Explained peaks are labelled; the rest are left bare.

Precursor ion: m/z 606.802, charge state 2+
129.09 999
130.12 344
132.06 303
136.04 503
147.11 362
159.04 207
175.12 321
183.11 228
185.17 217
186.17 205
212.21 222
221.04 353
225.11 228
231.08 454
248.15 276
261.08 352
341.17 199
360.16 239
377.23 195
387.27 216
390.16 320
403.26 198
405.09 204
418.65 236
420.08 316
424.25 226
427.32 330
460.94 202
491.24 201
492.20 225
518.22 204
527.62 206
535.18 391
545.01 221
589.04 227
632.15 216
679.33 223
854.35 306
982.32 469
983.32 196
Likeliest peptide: not identified
Observed mass: 1211.589 Da

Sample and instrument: Taxonomy: Mus musculus. The study asks how inhibiting Hsp90 in the spinal cord changes mu-opioid receptor signaling and morphine pain relief in mice. For proteomics, spinal cord lysates from mice treated intrathecally with the Hsp90 inhibitor 17-AAG or with vehicle (3 mice each) were compared by label-free quantitative proteomics. Sample details: material: spinal cord lysate; extract: SDS-PAGE gel slice, in-gel trypsin digest. Which instrument? Orbitrap Fusion Lumos. Fragment m/z values are accurate only to about 0.5.